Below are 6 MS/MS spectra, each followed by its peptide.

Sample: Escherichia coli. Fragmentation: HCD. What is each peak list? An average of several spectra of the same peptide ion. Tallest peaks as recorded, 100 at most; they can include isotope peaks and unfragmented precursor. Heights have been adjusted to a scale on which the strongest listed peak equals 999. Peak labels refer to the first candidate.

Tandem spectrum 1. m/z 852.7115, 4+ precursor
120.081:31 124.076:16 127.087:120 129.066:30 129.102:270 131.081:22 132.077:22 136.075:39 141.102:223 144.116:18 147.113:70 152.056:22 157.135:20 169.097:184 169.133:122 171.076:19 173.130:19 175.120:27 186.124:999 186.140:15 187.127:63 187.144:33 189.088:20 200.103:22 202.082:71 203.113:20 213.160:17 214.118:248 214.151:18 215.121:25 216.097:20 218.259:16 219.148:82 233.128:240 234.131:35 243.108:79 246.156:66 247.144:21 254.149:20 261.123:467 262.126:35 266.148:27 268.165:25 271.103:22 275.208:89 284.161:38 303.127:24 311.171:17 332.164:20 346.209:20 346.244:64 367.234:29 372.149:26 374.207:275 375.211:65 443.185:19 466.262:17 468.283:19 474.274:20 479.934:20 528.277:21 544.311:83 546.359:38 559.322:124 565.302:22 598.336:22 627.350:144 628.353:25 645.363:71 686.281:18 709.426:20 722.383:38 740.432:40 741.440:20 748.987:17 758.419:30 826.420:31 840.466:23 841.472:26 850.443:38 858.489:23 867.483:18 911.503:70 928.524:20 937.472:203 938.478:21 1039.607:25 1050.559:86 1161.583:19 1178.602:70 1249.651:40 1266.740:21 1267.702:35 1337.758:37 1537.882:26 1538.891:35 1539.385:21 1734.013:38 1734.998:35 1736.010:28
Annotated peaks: 129.102 y1-H2O+; 136.075 immonium Y; 147.113 y1+; 186.124 a2+; 187.127 a2+ 13C; 214.118 b2+; 215.121 b2+ 13C; 216.097 SAG internal; 243.108 GGQ internal; 266.148 PVS-H2O internal; 275.208 y2+; 284.161 PVS internal; 311.171 b3+; 346.209 y6-H2O++; 346.244 y3+; 374.207 PYI internal; 375.211 PYI internal 13C; 468.283 PVSLA internal; 544.311 PYIVA internal; 546.359 y5+; 645.363 PYIVAT internal; 709.426 y6+; 840.466 y7+; 911.503 y8+; 1039.607 y9+; 1266.740 y11+; 1337.758 y12+; 1537.882 y14+; 1538.891 y14+ 13C; 1734.013 y16+; 1734.998 y16+ 13C; 1736.010 y16+ 13C2
Ranked matches:
1) NVPYIVATITSN(deam)SAGGQPVSLANLKAMYSIAKK (fairly high, 85%)
Chemical formula: C152H251N39O47S | Source protein: Tryptophanase (tnaA, P0A853) | Order taken from the database: N1-V2, Y4-Q17, P18-V19, S20-L21, N23-L24, S29-I30

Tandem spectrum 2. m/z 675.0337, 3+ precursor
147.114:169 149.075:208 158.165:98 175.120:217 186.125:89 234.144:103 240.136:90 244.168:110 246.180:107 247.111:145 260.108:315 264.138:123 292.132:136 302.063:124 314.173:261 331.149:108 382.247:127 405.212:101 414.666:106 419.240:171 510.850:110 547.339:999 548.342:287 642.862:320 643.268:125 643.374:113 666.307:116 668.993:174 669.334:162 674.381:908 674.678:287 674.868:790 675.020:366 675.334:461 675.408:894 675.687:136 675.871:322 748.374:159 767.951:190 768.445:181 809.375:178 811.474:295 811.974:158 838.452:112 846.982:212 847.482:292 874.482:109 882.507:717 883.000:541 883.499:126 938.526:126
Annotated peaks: 175.120 y1+; 260.108 b2+; 331.149 b3+; 767.951 y13++; 768.445 y13++ 13C; 811.474 y14++; 811.974 y14++ 13C; 846.982 y15++; 847.482 y15++ 13C; 882.507 y16++; 883.000 y16++ 13C; 883.499 y16++ 13C2
Ranked matches:
1) MQAASGQLQQSHLLKQVR (fairly high, 90%)
Chemical formula: C85H147N29O26S | Source protein: Large ribosomal subunit protein uL29 (rpmC, P0A7M6) | Order taken from the database: M1-Q2, G6-V17

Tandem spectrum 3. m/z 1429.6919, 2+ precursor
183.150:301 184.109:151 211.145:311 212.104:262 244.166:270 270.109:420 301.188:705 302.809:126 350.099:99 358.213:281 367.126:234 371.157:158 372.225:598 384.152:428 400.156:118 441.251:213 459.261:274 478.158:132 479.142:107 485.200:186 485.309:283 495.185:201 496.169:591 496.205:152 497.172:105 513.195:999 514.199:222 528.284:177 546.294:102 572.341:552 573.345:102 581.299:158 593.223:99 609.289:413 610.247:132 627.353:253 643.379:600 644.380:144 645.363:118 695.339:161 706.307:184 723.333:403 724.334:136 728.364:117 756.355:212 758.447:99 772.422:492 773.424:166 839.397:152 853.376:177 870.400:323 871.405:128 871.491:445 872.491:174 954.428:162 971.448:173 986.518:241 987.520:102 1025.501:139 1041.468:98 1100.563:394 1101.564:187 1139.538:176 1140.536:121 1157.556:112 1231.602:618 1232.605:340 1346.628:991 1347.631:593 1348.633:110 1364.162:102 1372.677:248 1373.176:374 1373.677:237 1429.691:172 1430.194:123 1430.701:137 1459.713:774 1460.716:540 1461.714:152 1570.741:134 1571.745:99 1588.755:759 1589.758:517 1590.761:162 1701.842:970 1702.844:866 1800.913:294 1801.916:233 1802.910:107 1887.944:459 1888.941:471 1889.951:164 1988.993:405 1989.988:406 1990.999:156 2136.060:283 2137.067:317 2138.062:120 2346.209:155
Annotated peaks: 183.150 PI-CO internal; 184.109 a2+; 211.145 PI internal; 212.104 b2+; 244.166 y2+; 270.109 PGD internal; 301.188 y3+; 358.213 PIF internal; 367.126 b4-NH3+; 372.225 y4+; 384.152 b4+; 459.261 PIFT internal; 485.200 a5+; 485.309 y5+; 495.185 b5-H2O+; 496.169 b5-NH3+; 496.205 PGDEP internal; 497.172 b5-NH3+ 13C; 513.195 b5+; 514.199 b5+ 13C; 546.294 PIFTS internal; 572.341 y6+; 573.345 y6+ 13C; 593.223 b6-NH3+; 609.289 PGDEPI internal; 610.247 b6+; 643.379 y7+; 644.380 y7+ 13C; 645.363 PIFTSV internal; 695.339 a7+; 706.307 b7-NH3+; 723.333 b7+; 724.334 b7+ 13C; 772.422 y8+; 773.424 y8+ 13C; 853.376 b8-NH3+; 870.400 b8+; 871.405 b8+ 13C; 871.491 y9+; 872.491 y9+ 13C; 954.428 b9-NH3+; 971.448 b9+; 986.518 y10+; 987.520 y10+ 13C; 1100.563 y11+; 1101.564 y11+ 13C; 1139.538 b11-H2O+; 1140.536 b11-H2O+ 13C; 1157.556 b11+; 1231.602 y12+; 1232.605 y12+ 13C; 1346.628 y13+; 1347.631 y13+ 13C; 1348.633 y13+ 13C2; 1372.677 y26++; 1373.176 y26++ 13C; 1373.677 y26++ 13C2; 1429.691 prec++; 1430.194 prec++ 13C; 1430.701 prec++ 13C2; 1459.713 y14+; 1460.716 y14+ 13C; 1461.714 y14+ 13C2; 1570.741 y15-H2O+; 1571.745 y15-H2O+ 13C; 1588.755 y15+; 1589.758 y15+ 13C; 1590.761 y15+ 13C2; 1701.842 y16+; 1702.844 y16+ 13C; 1800.913 y17+; 1801.916 y17+ 13C; 1802.910 y17+ 13C2; 1887.944 y18+; 1888.941 y18+ 13C; 1889.951 y18+ 13C2; 1988.993 y19+; 1989.988 y19+ 13C; 1990.999 y19+ 13C2; 2136.060 y20+; 2137.067 y20+ 13C; 2138.062 y20+ 13C2; 2346.209 y22+
Ranked matches:
1) NPGDEPIFTSVLELDMNDVEASLAGPK (high, 99%)
Chemical formula: C124H196N30O45S | Order taken from the database: G3-D4, P26-K27

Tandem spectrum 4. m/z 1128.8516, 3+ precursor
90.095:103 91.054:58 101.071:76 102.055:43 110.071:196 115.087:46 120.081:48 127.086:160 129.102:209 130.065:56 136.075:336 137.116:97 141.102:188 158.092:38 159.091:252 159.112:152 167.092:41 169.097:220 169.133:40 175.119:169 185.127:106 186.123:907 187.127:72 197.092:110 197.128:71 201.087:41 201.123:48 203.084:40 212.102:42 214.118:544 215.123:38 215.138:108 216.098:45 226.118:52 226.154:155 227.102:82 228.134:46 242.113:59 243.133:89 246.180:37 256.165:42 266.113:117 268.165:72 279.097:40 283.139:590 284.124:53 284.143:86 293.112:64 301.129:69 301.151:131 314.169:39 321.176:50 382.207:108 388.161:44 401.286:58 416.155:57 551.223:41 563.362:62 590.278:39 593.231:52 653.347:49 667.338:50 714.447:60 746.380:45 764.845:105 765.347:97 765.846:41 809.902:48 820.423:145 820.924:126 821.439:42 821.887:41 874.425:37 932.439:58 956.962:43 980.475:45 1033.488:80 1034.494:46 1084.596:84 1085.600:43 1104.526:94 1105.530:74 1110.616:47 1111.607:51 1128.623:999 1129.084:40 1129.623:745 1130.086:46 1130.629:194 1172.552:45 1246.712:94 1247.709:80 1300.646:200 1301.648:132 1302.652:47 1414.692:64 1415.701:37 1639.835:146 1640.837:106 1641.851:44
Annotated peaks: 102.055 immonium E; 129.102 y1-H2O+; 136.075 immonium Y; 159.091 immonium W; 169.133 PV-CO internal; 186.123 a2+; 187.127 a2+ 13C; 197.092 b2-NH3+; 197.128 PV internal; 212.102 NP internal; 214.118 b2+; 215.123 b2+ 13C; 226.154 PK internal; 268.165 PVA internal; 279.097 YD internal; 283.139 b3-H2O+; 284.124 b3-NH3+; 284.143 b3-H2O+ 13C; 293.112 YE internal; 301.129 GGW internal; 301.151 b3+; 321.176 y3+; 382.207 b4-H2O+; 416.155 DGGW internal; 590.278 y6+; 746.380 y7+; 820.423 y16++; 820.924 y16++ 13C; 821.439 y16++ 13C2; 932.439 y9+; 1033.488 y10+; 1034.494 y10+ 13C; 1104.526 y11+; 1105.530 y11+ 13C; 1300.646 y13+; 1301.648 y13+ 13C; 1302.652 y13+ 13C2; 1414.692 y14+; 1415.701 y14+ 13C; 1639.835 y16+; 1640.837 y16+ 13C; 1641.851 y16+ 13C2
Ranked matches:
1) NVSVYDGGWYEWSSDPKNPVATGERGPDSSK (fairly high, 90%)
Chemical formula: C148H214N40O52 | Source protein: Thiosulfate sulfurtransferase YnjE (ynjE, P78067) | Order taken from the database: N1-V2, V4-D15, P16-K17, P19-V20, G23-E24, G26-D28, S29-K31

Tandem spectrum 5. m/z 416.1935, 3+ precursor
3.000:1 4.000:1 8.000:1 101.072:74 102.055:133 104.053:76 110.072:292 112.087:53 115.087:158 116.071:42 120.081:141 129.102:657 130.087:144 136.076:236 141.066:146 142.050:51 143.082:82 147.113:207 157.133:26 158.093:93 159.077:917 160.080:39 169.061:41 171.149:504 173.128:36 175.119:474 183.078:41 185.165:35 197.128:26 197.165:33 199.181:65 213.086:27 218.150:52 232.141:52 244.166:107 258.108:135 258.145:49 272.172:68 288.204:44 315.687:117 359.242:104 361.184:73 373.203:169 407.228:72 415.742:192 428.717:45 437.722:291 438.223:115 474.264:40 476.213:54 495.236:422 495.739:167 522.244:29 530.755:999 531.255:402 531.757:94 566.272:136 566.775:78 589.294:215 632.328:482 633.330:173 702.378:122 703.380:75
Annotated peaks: 102.055 immonium E; 112.087 immonium R-NH3; 115.087 AA-CO internal; 143.082 AA internal; 158.093 y1-NH3+; 159.077 a2+; 160.080 a2+ 13C; 169.061 b2-H2O+; 175.119 y1+; 258.108 b3+; 288.204 y2+; 315.687 y5++; 359.242 y3+; 373.203 y6++; 428.717 y7-H2O++; 437.722 y7++; 438.223 y7++ 13C; 474.264 y4+; 495.236 y8++; 495.739 y8++ 13C; 522.244 y9-NH3++; 530.755 y9++; 531.255 y9++ 13C; 531.757 y9++ 13C2; 566.272 y10++; 566.775 y10++ 13C
Ranked matches:
1) N(deam)AADEDRDALR (high, 99%)
Chemical formula: C48H79N17O22 | Source protein: Cell division protein FtsZ (ftsZ, P0A9A6) | Order taken from the database: none

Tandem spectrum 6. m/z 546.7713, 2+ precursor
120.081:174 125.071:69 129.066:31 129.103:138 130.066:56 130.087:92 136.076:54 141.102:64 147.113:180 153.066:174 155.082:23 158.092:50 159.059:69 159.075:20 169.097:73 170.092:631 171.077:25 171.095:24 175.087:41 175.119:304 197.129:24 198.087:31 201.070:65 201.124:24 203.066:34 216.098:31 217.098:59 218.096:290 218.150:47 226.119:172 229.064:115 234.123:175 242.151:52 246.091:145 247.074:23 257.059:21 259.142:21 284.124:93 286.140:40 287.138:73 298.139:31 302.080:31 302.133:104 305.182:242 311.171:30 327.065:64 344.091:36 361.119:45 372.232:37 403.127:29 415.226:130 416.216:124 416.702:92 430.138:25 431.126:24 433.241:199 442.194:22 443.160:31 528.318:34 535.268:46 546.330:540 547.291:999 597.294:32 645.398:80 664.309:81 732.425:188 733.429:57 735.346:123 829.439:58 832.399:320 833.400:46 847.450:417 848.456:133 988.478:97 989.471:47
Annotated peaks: 129.103 y1-H2O+; 130.087 y1-NH3+; 147.113 y1+; 201.124 y2-NH3+; 218.096 a2+; 218.150 y2+; 229.064 b2-NH3+; 246.091 b2+; 284.124 DSV-H2O internal; 287.138 QSA internal; 302.133 DSV internal; 305.182 y3+; 344.091 b3-NH3+; 361.119 b3+; 415.226 y4-H2O+; 416.216 y4-NH3+; 430.138 b4-H2O+; 431.126 b4-NH3+; 433.241 y4+; 528.318 y5-H2O+; 645.398 y6+; 732.425 y7+; 733.429 y7+ 13C; 829.439 y8-H2O+; 847.450 y8+; 848.456 y8+ 13C
Ranked matches:
1) NMDSVIQSAK (high, 99%)
Chemical formula: C44H77N13O17S | Order taken from the database: N1-M2, V5-I6